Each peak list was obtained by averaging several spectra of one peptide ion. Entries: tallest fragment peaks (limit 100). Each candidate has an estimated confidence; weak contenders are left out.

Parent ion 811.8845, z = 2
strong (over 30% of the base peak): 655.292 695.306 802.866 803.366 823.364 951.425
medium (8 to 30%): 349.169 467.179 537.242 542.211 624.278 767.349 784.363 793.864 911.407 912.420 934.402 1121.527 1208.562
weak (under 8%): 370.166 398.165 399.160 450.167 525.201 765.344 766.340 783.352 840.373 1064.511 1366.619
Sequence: QQGTSGIQGAASSTDSK (near certain)
Theoretical neutral mass: 1621.7544 Da; Backbone bonds with an ion: 12 of 16; Order not fixed by the main ion series: S13-T14, D15-K17
Assignments:
mz,ion
349.169,y3
398.165,b4-17
537.242,y5
542.211,b6-17
624.278,y6
655.292,y14^2
695.306,y7
766.340,y8
783.352,b8-17
802.866,precursor-18^2
803.366,precursor-17^2
823.364,y9
840.373,b9-17
911.407,b10-17
912.420,b10-17 13C
934.402,y10-17
951.425,y10
1064.511,y11
1121.527,y12
1208.562,y13
1366.619,y15

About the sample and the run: Organism: Zea mays. Spectra were acquired by CID fragmentation.